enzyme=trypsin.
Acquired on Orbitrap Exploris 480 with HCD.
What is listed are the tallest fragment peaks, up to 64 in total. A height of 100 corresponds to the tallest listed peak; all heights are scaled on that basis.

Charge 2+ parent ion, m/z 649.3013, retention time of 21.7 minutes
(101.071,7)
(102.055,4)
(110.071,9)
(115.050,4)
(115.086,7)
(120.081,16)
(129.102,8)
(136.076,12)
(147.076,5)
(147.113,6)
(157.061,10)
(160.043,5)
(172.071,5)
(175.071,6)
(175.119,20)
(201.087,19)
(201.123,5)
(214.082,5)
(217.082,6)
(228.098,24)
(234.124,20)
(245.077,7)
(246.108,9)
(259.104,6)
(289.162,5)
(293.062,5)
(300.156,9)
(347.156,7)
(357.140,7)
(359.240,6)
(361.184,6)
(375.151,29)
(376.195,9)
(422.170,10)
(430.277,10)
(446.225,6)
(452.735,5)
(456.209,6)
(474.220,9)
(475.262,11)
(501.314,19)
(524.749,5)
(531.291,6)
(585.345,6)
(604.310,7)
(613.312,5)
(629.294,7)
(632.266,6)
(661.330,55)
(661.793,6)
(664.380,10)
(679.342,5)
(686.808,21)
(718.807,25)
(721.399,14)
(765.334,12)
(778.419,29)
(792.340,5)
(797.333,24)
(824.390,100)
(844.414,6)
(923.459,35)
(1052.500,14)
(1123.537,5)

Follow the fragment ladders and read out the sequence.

The precursor appears at m/z 649.3013 with charge 2+; its neutral mass is 1296.588 Da.

With water plus a proton (19.018) as the starting point, the y ladder from the C-terminus reads:
y1 175.119: +156.101 = R
y 289.162: +114.043 = a gap consistent with N, or G + G
y 376.195: +87.033 = S
y 475.262: +99.067 = V
y 604.310: +129.048 = E
y 661.330: +57.020 = G
y 824.390: +163.060 = Y
y 923.459: +99.069 = V
y 1052.500: +129.041 = E
y 1123.537: +71.037 = A
Going from the last y ion to the whole peptide (MH+): 174.06 = a gap consistent with S + S

b ions read from the N-terminal end; the starting point is a proton (1.007):
b2 175.071: +174.064 = a gap consistent with S + S
b3 246.108: +71.037 = A
b4 375.151: +129.043 = E
b5 474.220: +99.069 = V

Together the steps give <gap 174.064>AEVYGEVS<gap 114.043>R, with each open stretch written as its mass.

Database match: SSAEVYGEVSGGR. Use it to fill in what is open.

174.064 = SS (calculated 174.064)
114.043 = GG (calculated 114.043)
Its calculated mass is 1296.595 Da, and the precursor gives 1296.588.

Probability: 99%
Marked peaks: {"175.119": "y1", "289.162": "y3", "376.195": "y4", "475.262": "y5", "604.310": "y6", "661.330": "y7", "824.390": "y8", "923.459": "y9", "1052.500": "y10", "1123.537": "y11", "175.071": "b2", "246.108": "b3", "375.151": "b4", "474.220": "b5", "157.061": "b2-18", "228.098": "b3-18", "357.140": "b4-18", "456.209": "b5-18", "147.076": "a2", "347.156": "a4", "446.225": "a5", "115.050": "int. GG", "201.087": "int. AE", "300.156": "int. AEV", "102.055": "E immonium", "136.076": "Y immonium"}